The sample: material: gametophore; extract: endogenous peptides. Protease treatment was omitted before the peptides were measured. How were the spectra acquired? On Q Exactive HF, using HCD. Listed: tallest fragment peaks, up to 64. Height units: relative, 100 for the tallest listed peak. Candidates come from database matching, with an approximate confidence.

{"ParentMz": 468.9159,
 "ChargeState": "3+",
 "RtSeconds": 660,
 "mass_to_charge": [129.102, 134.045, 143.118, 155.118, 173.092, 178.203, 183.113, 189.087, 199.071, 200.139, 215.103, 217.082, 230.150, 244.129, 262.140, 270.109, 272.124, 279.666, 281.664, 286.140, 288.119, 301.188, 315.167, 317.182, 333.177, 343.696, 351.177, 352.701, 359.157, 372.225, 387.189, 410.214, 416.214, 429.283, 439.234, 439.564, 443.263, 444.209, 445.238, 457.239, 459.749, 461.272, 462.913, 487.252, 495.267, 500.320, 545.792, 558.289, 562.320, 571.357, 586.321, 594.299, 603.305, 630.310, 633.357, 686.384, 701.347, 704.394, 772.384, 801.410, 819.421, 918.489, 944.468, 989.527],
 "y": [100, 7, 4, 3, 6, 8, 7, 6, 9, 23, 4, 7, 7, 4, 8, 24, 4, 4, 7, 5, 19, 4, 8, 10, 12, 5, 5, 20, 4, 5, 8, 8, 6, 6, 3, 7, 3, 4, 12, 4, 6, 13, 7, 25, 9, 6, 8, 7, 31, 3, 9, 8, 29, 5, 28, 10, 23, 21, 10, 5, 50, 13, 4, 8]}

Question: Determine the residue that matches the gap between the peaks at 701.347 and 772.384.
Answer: Gap of 71.037 observed, consistent with residue mass 71.037 for alanine (A).

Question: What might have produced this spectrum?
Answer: AKDTAVDAATKAKD
Confidence: secure, 99%

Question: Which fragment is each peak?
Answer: {"y1": 134.045, "y2": 262.140, "y3": 333.177, "y4": 461.272, "y5": 562.320, "y5^2": 281.664, "y6": 633.357, "y6^2": 317.182, "y7": 704.394, "y7^2": 352.701, "y8": 819.421, "y8^2": 410.214, "y9": 918.489, "y9^2": 459.749, "y10": 989.527, "y10^2": 495.267, "y11^2": 545.792, "y12^2": 603.305, "y13^3": 445.238, "b2": 200.139, "b3": 315.167, "b4": 416.214, "b5": 487.252, "b5^2": 244.129, "b6": 586.321, "b7": 701.347, "b7^2": 351.177, "b8": 772.384, "b10": 944.468, "y4-H2O": 443.263, "y7-H2O": 686.384, "y7-H2O^2": 343.696, "y8-H2O": 801.410, "y12-H2O^2": 594.299, "b2-NH3": 183.113, "prec-H2O^3": 462.913, "internal TA": 173.092, "internal DT-CO": 189.087, "internal DT-H2O": 199.071, "internal VD": 215.103, "internal DT": 217.082, "internal TK": 230.150, "internal DTA-H2O": 270.109, "internal AVD": 286.140, "internal DTA": 288.119, "internal ATK": 301.188, "internal DAAT": 359.157, "internal AATK": 372.225, "internal DTAV": 387.189, "internal TKAK": 429.283}